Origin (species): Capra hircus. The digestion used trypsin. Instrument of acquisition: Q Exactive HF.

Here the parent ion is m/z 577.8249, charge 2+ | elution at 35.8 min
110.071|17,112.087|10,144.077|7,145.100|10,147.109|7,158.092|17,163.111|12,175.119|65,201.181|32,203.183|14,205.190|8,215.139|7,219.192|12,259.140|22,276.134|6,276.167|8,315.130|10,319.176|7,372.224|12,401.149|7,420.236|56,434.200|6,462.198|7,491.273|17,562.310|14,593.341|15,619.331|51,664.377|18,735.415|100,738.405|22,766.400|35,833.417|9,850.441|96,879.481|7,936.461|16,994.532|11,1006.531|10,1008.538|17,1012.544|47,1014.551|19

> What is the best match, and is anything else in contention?
(+304.21)-DAAGFLTR (prob. 99%)

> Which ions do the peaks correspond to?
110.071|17 [unknown],112.087|10 [immonium R-NH3],144.077|7 [unknown],145.100|10 [unknown],147.109|7 [unknown],158.092|17 [y1-NH3],163.111|12 [unknown],175.119|65 [y1],201.181|32 [unknown],203.183|14 [unknown],205.190|8 [unknown],215.139|7 [int LT],219.192|12 [unknown],259.140|22 [y2-NH3],276.134|6 [int AGF],276.167|8 [y2],315.130|10 [unknown],319.176|7 [unknown],372.224|12 [y3-NH3],401.149|7 [unknown],420.236|56 [b1],434.200|6 [unknown],462.198|7 [unknown],491.273|17 [b2],562.310|14 [b3],593.341|15 [y5],619.331|51 [b4],664.377|18 [y6],735.415|100 [y7],738.405|22 [a5],766.400|35 [b5],833.417|9 [unknown],850.441|96 [unknown],879.481|7 [b6],936.461|16 [unknown],994.532|11 [unknown],1006.531|10 [unknown],1008.538|17 [unknown],1012.544|47 [unknown],1014.551|19 [unknown]

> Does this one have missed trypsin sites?
No.

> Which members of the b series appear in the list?
b1, b2, b3, b4, b5 and b6.